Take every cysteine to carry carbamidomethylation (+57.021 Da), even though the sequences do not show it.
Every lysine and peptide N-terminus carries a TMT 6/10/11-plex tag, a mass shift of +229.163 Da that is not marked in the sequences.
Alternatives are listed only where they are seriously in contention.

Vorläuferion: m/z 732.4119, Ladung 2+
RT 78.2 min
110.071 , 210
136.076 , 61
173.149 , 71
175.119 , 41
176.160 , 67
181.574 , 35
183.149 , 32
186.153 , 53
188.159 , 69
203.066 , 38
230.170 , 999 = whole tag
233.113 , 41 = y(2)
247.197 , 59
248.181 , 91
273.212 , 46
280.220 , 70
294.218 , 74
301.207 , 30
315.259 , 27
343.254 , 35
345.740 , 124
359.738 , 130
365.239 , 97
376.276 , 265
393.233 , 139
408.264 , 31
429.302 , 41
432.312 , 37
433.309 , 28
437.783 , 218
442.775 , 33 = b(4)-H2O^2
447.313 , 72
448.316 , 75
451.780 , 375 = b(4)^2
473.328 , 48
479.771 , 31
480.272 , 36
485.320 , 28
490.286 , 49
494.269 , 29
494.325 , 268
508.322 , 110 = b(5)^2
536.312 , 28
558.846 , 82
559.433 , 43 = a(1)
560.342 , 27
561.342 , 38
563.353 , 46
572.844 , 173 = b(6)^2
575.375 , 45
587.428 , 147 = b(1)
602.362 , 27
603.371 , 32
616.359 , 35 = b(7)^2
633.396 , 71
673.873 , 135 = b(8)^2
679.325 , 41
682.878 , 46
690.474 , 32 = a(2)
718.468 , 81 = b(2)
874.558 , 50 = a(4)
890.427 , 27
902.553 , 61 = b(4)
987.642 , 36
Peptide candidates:
- KMPSIESDV (confidence 99%)
Formula: C58[13C]8H112N12[15N]2O20S | Calculated monoisotopic mass: 1462.8107 Da | Bond coverage: 7 of 8 | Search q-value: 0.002 | Protein: Glutamate receptor ionotropic, NMDA 2A (Grin2a, P35436) | Location: 1456-1464 | Species: Mus musculus | Neutral mass: 1462.809 Da

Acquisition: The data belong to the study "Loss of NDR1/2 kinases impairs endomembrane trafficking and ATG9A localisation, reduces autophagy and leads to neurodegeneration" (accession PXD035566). Species of origin: Mus musculus. Experimental condition: strain: C57BL/6J background; material: hippocampus; time: postnatal day 20; extract: total proteome (phospho-enrichment flow-through), high-pH reversed-phase fraction; tmt mix: 5 control and 5 Ndr1/2 double knockout hippocampi; fraction: high-pH fraction 4. Cleaved with trypsin. How were the spectra acquired? On Orbitrap Eclipse, using HCD.